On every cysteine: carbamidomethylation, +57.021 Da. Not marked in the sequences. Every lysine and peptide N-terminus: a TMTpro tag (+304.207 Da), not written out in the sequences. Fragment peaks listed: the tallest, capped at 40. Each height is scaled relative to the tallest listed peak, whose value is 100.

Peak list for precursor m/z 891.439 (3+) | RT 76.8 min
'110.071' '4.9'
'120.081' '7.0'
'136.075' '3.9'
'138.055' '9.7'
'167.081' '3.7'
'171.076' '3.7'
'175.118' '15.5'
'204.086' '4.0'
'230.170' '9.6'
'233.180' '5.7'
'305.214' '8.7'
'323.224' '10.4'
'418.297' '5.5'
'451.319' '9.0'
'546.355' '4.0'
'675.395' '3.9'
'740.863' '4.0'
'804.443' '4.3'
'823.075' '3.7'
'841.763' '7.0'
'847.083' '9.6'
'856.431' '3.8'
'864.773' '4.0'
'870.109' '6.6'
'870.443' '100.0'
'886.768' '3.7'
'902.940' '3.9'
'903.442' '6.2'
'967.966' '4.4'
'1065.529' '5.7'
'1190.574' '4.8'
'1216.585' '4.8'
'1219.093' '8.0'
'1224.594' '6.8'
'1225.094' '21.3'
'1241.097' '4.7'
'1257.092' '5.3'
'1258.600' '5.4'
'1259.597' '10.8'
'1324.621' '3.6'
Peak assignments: 175.118 (y1 +R) | 1065.529 (y9) | 418.297 (b1 +L) | 546.355 (b2 +Q) | 675.395 (b3 +E) | 804.443 (b4 +E) | 1241.097 (b18-NH3²⁺) | 870.109 (precursor-CH4SO³⁺) | 120.081 (immonium F) | 305.214 (cleaved tag)
Proposed peptides:
1) LQEEM(+15.99)LQ(+0.98)REEAENTLQSFR - very low
Neutral mass: 2671.295 Da

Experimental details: Species sampled: Homo sapiens. Peptides were produced with trypsin as the protease. Peptides were fragmented with HCD and the spectra were recorded on Orbitrap Exploris 480.